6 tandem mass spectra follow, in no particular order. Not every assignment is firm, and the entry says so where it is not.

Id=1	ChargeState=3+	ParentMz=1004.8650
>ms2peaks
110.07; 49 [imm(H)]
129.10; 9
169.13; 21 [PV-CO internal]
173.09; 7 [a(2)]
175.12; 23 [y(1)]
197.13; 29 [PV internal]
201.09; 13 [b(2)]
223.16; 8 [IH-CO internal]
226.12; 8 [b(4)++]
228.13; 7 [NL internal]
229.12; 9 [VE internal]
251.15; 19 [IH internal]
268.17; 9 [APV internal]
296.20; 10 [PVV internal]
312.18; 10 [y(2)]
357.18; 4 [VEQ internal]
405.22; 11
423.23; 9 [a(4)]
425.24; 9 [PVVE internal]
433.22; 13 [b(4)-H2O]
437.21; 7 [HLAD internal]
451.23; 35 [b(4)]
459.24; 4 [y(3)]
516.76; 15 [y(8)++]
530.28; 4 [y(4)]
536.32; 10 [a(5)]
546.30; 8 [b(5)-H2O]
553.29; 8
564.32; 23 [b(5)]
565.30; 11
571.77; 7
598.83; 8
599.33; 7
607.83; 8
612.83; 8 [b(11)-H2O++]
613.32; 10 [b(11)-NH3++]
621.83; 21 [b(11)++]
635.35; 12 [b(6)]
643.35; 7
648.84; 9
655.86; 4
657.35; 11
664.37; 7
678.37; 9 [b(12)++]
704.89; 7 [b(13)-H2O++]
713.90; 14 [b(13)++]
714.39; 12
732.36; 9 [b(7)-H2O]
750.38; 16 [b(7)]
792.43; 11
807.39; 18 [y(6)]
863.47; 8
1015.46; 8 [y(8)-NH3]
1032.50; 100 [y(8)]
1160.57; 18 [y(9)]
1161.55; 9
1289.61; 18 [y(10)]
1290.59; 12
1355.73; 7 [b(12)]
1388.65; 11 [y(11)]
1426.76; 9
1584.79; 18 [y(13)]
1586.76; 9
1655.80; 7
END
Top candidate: EAIHLADKHNLIAPVVEQPQYNAFHR as its M+2 isotope (99%)
PTMs: none | Elemental formula: C136H208N40O38 | Cleavages seen: 17 of 25 | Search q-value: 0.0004

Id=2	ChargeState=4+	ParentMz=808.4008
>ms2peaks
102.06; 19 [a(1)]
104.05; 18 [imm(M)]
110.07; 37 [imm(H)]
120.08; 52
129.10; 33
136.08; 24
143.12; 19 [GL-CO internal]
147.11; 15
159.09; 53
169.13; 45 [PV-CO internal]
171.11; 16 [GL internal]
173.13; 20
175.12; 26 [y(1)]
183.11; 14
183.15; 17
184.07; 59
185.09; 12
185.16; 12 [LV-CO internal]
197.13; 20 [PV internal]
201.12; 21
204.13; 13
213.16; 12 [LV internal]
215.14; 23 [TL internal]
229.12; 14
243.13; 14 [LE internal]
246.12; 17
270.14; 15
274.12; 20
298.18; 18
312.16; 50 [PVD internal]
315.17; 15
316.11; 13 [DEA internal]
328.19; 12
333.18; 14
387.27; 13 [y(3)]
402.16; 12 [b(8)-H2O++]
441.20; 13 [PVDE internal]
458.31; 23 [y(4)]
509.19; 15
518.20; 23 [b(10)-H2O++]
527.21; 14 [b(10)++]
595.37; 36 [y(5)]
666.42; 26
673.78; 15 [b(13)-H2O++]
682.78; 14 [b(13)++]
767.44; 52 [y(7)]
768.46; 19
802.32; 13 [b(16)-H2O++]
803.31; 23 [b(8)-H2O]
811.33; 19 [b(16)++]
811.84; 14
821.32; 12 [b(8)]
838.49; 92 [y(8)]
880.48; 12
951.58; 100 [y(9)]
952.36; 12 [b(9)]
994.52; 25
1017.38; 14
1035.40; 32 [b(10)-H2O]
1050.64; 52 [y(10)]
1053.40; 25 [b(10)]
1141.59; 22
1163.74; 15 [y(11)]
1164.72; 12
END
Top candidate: ESDGAHSHMTPVDEAGLETTLVLATAHALVR as its M+2 isotope (90%)
PTMs: none | Elemental formula: C137H222N40O48S | Cleavages seen: 14 of 30 | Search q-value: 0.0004

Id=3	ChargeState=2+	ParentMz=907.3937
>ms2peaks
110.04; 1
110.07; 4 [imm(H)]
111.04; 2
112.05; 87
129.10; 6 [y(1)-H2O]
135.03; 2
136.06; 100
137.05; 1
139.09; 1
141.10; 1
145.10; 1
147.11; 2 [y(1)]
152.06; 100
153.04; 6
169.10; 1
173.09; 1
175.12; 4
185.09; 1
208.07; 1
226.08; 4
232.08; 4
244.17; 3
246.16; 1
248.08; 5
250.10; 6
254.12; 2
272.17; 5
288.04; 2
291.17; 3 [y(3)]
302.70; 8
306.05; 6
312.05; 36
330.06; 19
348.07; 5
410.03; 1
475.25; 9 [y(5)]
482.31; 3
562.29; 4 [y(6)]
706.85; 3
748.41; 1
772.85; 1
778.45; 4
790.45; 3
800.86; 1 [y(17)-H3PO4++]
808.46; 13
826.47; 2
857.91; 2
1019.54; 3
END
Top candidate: LGSSHS(+79.97)NADSTLSPSSGK as its M+2 isotope (20%); else LGSSHSNADS(+79.97)TLSPSSGK as its M+2 isotope (15%); else LGSSHSNADST(+79.97)LSPSSGK as its M+2 isotope (10%); else LGSS(+79.97)HSNADSTLSPSSGK as its M+2 isotope (10%)
The site of the modification is ambiguous.

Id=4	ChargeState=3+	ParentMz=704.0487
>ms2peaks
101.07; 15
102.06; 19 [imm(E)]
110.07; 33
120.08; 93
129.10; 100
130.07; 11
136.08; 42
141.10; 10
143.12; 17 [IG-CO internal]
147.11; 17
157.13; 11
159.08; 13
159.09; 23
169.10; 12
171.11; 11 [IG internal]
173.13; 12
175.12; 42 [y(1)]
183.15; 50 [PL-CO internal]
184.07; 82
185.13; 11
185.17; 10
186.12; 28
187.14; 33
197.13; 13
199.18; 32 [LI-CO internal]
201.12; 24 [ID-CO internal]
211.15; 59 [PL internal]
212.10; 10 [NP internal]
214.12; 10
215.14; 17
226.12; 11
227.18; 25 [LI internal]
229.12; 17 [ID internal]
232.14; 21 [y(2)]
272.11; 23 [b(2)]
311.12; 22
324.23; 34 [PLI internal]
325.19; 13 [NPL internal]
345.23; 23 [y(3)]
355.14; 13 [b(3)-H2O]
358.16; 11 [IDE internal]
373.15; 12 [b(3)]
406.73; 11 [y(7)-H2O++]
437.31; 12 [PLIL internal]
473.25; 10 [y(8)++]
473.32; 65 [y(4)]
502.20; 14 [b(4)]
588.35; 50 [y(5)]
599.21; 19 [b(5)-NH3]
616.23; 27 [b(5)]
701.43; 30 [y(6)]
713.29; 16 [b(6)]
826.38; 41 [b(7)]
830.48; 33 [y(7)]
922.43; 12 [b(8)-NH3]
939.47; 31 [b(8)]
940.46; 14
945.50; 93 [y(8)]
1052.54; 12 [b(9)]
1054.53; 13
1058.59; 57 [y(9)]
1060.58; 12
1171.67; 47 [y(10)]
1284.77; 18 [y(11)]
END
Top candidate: C(+39.99)KTENPLILIDEIDKIGR (75%)

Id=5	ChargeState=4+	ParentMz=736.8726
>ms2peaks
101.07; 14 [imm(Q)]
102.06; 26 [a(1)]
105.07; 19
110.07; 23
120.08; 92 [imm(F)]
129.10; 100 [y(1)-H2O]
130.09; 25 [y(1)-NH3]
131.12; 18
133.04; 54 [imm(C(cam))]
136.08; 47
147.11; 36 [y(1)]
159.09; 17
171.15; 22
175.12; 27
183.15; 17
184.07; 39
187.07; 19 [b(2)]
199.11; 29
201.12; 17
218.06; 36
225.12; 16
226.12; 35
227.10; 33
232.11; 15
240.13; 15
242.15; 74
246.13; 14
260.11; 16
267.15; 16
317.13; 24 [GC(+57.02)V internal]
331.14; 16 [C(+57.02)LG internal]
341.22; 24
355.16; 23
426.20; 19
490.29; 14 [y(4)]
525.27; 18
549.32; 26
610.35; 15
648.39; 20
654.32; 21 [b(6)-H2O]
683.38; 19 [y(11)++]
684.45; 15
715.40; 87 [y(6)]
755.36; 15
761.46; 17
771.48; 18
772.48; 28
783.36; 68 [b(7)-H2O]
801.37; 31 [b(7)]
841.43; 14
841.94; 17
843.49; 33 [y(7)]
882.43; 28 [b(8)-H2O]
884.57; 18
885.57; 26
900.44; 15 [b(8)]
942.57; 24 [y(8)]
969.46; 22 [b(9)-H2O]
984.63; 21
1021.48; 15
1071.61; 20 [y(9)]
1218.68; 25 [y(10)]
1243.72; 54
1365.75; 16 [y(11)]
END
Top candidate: EGLSREEVSC(+57.02)LGC(+57.02)VFFEVKPQTLEK as its M+3 isotope (99%)
PTMs: carbamidomethylation on C10 and carbamidomethylation on C13 | Elemental formula: C128H205N33O42S2 | Cleavages seen: 11 of 24 | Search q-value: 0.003

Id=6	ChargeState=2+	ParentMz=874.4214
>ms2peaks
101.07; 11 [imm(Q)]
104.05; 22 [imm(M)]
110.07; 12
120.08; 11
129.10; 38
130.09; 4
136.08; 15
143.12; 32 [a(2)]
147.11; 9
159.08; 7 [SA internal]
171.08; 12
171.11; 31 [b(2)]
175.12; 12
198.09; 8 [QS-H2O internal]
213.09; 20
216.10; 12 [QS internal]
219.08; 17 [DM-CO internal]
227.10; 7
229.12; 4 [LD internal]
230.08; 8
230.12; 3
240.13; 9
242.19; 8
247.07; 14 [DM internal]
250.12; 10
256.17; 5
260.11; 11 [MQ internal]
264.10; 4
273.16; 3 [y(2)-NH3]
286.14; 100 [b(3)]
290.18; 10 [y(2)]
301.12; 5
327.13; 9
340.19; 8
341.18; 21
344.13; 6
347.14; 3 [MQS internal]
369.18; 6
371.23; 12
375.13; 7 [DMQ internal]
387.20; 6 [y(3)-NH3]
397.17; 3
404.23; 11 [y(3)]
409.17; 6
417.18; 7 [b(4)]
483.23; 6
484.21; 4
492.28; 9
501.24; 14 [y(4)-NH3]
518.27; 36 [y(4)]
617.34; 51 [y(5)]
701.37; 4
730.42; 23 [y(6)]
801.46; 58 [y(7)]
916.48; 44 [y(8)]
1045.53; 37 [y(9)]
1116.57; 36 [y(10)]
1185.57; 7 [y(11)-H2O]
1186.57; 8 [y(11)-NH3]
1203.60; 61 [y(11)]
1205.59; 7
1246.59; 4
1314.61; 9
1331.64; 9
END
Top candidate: GLDMQSAEDAIVNNTR(+14.02) (60%)

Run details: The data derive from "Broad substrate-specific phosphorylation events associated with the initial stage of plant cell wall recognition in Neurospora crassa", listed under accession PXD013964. Source species: Neurospora crassa. Enzyme used for proteolysis: trypsin. The instrument used was Q Exactive.